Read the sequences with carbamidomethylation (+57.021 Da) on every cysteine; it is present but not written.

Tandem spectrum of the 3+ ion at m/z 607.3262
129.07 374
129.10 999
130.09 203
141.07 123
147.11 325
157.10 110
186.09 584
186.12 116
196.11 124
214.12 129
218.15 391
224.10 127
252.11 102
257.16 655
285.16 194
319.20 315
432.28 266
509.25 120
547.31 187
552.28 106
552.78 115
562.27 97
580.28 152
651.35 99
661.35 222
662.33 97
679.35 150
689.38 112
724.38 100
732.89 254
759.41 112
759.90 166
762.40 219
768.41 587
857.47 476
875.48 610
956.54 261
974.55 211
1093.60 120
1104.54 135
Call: AGGVASGLNHVLT(-18.01)NDLTAK
Estimated probability: 25%
Lower-ranked matches: AGGVAS(-18.01)GLNHVLTNDLTAK (10%); something unlisted (65%)
Interpreted peaks, taking the likeliest candidate: {"b2": 129.07, "y1-18": 129.10, "y1-17": 130.09, "y1": 147.11, "int GV": 157.10, "b3": 186.09, "int GGV": 214.12, "y2": 218.15, "int NH": 252.11, "a4": 257.16, "b4": 285.16, "y3": 319.20, "y4": 432.28, "y5": 547.31, "y6": 661.35, "y13^2": 689.38, "y14-17^2": 724.38, "y14^2": 732.89, "y15-18^2": 759.41, "y15-17^2": 759.90, "y15^2": 768.41, "y8": 857.47, "y9": 956.54, "y10": 1093.60}

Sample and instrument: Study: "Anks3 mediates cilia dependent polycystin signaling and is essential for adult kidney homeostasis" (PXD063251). The sample was prepared from Mus musculus. Sample details: strain: Pkd1 flox/flox; Pax8rtTA; TetOCre; material: primary kidney cell culture; extract: anti-Anks3 immunoprecipitate, 75 kDa gel band. Digestion was done with trypsin. Instrument used: Q Exactive Plus.